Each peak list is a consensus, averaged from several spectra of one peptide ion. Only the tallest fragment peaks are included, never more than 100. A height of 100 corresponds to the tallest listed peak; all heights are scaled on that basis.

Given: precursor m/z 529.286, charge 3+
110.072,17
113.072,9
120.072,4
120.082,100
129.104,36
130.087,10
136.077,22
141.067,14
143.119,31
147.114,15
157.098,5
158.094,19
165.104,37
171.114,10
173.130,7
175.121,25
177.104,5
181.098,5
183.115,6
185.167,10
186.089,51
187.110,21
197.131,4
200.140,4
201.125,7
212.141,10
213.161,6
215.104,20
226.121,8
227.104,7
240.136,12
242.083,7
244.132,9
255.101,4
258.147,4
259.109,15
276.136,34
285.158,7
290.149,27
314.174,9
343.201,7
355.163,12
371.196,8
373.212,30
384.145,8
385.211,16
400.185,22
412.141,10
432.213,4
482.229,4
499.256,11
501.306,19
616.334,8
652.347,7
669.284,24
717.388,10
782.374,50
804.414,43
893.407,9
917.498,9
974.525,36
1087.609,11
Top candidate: [Carbamidomethyl]-AGVDVLGISTDKPEK
Match confidence: 0.99
Lower-ranked matches: -
Modifications: carbamidomethylation on the N-terminus
Monoisotopic mass: 1584.8359 Da
Intensity explained: 39%
Backbone bonds with an ion: 12 of 14
Taxon: Escherichia coli
Labelled peaks: {"y1-H2O": 129.104, "y1-NH3": 130.087, "y1": 147.114, "a2": 158.094, "b2": 186.089, "y3++": 187.110, "y2-H2O": 258.147, "b3": 285.158, "int(VDV)": 314.174, "int(GVDV)": 371.196, "y3": 373.212, "int(DVLG)": 385.211, "b4": 400.185, "int(STDK)": 432.213, "b5": 499.256, "y4": 501.306, "y5": 616.334, "y6": 717.388, "y7": 804.414, "y8": 917.498, "y9": 974.525, "y10": 1087.609}

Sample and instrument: The sample was obtained from Escherichia coli. Fragmentation: HCD.